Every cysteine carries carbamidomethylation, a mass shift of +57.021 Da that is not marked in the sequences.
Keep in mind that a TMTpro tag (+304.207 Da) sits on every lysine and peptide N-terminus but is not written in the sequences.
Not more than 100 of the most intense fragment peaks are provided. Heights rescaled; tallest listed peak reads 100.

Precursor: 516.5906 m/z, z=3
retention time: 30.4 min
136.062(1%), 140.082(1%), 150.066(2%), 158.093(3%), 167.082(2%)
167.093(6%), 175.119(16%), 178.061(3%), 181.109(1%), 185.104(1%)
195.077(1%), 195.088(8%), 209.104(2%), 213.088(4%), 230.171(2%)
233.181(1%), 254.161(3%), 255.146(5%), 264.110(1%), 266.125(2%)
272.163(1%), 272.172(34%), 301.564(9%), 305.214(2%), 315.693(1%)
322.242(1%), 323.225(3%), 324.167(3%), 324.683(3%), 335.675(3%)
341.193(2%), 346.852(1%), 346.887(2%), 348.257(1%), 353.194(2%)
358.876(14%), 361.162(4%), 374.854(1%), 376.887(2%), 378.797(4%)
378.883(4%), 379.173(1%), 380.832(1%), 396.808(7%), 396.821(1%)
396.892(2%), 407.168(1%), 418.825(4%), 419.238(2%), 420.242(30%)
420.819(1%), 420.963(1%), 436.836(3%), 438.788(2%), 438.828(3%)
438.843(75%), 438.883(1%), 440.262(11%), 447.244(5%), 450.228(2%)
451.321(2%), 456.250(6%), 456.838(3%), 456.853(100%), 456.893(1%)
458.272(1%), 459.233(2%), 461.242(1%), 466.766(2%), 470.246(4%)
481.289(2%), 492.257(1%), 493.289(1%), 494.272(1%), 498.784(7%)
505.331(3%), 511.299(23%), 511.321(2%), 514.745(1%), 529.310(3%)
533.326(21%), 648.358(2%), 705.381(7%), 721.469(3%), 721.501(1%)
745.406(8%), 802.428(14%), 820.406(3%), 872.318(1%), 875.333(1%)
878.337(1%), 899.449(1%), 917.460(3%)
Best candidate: DLPDGHAVS[Phospho]PR, 99%
Modifications: phosphorylation on S9 | Monoisotopic mass: 1546.7466 Da | Share of listed intensity explained: 37% | Backbone bonds with an ion: 7 of 10 | Organism: Mus musculus | Neutral mass: 1546.750 Da | Order not fixed by the main ion series: P3-D4, A7-S9
Peak assignments:
| m/z | ion |
|---|---|
| 175.119 | y1+ +R |
| 272.172 | y2+ +P |
| 420.242 | b1+ +D |
| 533.326 | b2+ +L |
| 745.406 | b4+ +PD |
| 802.428 | b5+ +G |
| 470.246 | b6++ +H |
| 158.093 | y1-NH3+ |
| 254.161 | y2-H2O+ |
| 255.146 | y2-NH3+ |
| 341.193 | y3-H3PO4+ |
| 440.262 | y4-H3PO4+ |
| 511.299 | y5-H3PO4+ |
| 648.358 | y6-H3PO4+ |
| 324.683 | y6-H3PO4++ |
| 705.381 | y7-H3PO4+ |
| 353.194 | y7-H3PO4++ |
| 820.406 | y8-H3PO4+ |
| 917.460 | y9-H3PO4+ |
| 459.233 | y9-H3PO4++ |
| 461.242 | b6-H2O++ |
| 505.331 | a2+ |
| 266.125 | int. GHA |
| 407.168 | int. PDGH |
| 305.214 | whole tag |

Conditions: Sample: Mus musculus. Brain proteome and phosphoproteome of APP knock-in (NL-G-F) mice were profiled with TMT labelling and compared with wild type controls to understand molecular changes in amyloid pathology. Conditions of this sample: material: brain. Enzyme: trypsin. The fragmentation method was HCD, and the measurements were made on Q Exactive HF.